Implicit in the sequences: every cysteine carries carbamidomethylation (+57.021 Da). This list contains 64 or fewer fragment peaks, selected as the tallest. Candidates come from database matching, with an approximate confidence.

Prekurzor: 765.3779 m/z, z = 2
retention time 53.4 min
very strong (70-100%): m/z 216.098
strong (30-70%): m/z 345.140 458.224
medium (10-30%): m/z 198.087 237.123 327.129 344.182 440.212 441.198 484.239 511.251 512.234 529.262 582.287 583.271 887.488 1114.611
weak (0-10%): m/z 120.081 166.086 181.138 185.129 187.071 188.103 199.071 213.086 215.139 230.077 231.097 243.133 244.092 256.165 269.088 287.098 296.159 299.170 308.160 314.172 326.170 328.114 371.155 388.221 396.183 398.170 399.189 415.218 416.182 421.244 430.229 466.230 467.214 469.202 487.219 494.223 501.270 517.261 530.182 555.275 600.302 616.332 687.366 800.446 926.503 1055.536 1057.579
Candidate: (carb)-DAGEGGLSLAVEGPSK
Certainty: fairly confident, 90%
Mods: carbamylation on the N-terminus | Molecular formula: C63H104N18O26 | Intensity explained: 13% | Bonds covered: 11 of 15 | Protein's organism: Homo sapiens | Observed mass: 1528.741 Da
Peak assignments:
mz,ion
388.22,y4+
517.26,y5+ +E
616.33,y6+ +V
687.37,y7+ +A
800.45,y8+ +L
887.49,y9+ +S
1057.58,y11+ +GL
1114.61,y12+ +G
230.08,b2+ +(carb)-DA
287.10,b3+ +G
530.18,b6+ +EGG
314.17,y3-NH3+
269.09,b3-H2O+

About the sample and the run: The origin of the sample is Homo sapiens. Conditions of this sample: strain: HCA2-hTert; material: primary fibroblasts; genotype: wild type; treatment: heavy SILAC labeling (13C6 Arg, 13C6 Lys); time: 4 days of labeling; medium: SILAC MEM with 15% dialyzed FBS; setting: confluent quiescent culture; fraction: 2. Proteolytic enzyme: trypsin. Acquired with HCD fragmentation.